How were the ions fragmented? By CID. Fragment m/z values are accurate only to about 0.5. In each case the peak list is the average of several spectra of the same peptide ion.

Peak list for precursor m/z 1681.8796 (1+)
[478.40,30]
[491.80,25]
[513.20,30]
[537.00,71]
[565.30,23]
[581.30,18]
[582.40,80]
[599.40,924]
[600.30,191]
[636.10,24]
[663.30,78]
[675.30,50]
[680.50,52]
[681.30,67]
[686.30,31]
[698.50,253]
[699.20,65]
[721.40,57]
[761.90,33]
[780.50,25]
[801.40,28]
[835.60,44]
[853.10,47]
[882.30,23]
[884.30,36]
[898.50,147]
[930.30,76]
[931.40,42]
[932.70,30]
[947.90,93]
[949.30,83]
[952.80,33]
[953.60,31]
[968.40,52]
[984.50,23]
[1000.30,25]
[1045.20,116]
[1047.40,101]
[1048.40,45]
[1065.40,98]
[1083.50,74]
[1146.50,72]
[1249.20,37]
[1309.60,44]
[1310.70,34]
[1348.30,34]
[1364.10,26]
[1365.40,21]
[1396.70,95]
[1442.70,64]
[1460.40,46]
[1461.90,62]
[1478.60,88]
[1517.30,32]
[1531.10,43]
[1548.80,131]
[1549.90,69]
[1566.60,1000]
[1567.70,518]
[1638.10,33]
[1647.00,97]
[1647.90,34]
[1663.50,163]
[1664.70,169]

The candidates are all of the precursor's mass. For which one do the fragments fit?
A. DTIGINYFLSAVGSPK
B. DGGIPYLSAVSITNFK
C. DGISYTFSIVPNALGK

C

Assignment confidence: confident
Fragment annotation: 1566.60 [y15+]; 599.40 [y6+]; 1567.70 [y15+ isotope]; 698.50 [y7+]; 600.30 [y6+ isotope]; 898.50 [y9+]; 1548.80 [y15-H2O+]; 1065.40 [b10-H2O+]; 1396.70 [y13+]; 1478.60 [b14+]; 1549.90 [y15-H2O+ isotope]; 581.30 [y6-H2O+]